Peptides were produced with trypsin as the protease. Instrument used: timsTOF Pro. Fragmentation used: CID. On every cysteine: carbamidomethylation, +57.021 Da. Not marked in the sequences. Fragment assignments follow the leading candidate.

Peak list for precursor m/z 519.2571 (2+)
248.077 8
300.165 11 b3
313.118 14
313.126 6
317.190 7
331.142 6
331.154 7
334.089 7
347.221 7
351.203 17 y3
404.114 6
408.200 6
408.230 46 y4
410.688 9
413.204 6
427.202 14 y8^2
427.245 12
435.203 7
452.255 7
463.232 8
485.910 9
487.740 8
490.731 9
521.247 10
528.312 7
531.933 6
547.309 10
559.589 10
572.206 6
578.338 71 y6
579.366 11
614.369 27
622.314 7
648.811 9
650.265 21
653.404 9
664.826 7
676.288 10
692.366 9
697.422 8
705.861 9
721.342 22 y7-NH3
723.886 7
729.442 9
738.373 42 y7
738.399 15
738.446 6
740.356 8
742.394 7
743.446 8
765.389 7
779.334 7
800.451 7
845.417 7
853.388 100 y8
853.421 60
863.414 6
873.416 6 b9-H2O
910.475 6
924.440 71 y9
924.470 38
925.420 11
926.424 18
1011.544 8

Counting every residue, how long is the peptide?
The peptide is 10 residues long.

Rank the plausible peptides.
{"LADCGIGFGK": "almost certain, 99%"}

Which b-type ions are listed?
b3.

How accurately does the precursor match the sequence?
The calculated m/z equals 519.2579; accordingly, the error equals -1.5 ppm.

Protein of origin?
Probable pectate lyase 22 (At5g63180, Q93Z25), residues 101 to 110 (not unique: other genes encoding it, 4).